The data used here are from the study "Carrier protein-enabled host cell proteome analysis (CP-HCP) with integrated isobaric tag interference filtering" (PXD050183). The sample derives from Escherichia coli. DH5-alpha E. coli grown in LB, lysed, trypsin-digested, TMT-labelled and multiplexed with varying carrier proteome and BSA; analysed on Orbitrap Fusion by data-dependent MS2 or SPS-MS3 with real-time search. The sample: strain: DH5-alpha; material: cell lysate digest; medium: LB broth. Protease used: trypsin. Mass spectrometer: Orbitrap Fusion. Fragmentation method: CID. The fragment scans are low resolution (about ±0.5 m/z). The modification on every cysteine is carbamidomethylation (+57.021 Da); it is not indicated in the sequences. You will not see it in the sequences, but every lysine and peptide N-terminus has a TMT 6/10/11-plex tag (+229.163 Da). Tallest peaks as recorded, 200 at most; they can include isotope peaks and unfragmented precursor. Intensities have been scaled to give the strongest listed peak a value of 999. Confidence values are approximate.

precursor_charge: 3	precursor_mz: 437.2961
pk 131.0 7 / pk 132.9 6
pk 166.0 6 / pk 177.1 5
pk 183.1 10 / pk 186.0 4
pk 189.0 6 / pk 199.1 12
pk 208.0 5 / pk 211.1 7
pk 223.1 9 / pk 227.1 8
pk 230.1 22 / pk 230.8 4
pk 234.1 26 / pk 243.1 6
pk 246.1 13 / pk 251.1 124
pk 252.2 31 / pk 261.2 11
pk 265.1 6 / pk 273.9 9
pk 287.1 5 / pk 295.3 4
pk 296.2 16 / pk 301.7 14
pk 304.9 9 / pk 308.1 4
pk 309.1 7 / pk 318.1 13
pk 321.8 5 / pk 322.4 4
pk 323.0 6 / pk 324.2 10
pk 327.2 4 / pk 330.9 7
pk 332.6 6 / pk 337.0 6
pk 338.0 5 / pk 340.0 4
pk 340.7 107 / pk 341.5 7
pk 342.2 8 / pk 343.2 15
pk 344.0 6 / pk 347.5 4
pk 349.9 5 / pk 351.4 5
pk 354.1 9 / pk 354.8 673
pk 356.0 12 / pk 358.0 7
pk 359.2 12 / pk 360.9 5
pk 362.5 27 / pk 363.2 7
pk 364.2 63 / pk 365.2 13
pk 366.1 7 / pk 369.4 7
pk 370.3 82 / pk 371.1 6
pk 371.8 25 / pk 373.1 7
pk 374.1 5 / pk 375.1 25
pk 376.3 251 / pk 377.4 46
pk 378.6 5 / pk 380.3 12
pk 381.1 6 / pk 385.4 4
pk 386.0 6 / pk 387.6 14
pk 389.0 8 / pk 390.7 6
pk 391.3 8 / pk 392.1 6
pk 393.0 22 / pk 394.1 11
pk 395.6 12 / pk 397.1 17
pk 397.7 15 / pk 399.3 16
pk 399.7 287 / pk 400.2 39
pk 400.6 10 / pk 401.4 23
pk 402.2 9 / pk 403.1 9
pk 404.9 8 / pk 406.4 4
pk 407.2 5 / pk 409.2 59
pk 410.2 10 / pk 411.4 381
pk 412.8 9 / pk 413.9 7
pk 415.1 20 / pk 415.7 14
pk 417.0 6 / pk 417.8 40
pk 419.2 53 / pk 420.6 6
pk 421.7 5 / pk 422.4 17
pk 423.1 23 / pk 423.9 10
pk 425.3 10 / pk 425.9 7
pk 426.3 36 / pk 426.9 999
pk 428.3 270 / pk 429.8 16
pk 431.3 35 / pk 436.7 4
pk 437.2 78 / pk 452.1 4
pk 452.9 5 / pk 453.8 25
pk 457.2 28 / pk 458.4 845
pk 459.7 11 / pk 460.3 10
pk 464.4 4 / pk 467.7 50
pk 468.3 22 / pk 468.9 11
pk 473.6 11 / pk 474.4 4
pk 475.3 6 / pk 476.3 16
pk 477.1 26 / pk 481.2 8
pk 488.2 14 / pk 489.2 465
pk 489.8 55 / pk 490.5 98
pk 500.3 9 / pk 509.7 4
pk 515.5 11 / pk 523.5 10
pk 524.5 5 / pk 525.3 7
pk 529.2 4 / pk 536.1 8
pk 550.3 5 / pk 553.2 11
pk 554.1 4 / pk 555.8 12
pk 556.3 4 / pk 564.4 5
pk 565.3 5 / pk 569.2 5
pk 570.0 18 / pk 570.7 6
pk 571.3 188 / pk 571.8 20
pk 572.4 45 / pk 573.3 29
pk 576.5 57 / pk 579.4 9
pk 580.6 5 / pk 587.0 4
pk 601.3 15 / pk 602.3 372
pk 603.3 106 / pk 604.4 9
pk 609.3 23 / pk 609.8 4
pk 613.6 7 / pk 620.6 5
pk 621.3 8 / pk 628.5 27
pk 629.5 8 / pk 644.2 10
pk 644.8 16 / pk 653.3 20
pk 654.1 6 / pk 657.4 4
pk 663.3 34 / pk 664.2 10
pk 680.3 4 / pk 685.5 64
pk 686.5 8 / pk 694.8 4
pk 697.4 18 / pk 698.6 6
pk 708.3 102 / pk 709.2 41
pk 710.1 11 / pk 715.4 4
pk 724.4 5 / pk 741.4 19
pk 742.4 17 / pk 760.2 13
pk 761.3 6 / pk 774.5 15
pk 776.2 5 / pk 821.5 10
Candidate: IDLHLLK
How sure: 0.99
Other contenders: none found
Formula: C56[13C]8H110N12[15N]2O14
Monoisotopic mass: 1308.8535 Da
Explained intensity: 58%
Source protein: Small ribosomal subunit protein uS19 (rpsS, P0A7U5)
Residues: 11-17
Specificity: one end was not made by the enzyme
Order not fixed by the main ion series: I1-D2
Peak assignments: y1 (376.3); y2 (489.2); y3 (602.3); y4^2+ (370.3); y5^2+ (426.9); b2 (458.4); b3 (571.3); b4 (708.3); b4^2+ (354.8); b5^2+ (411.4); y1 isotope (377.4); y3 isotope (603.3); b4 isotope (709.2)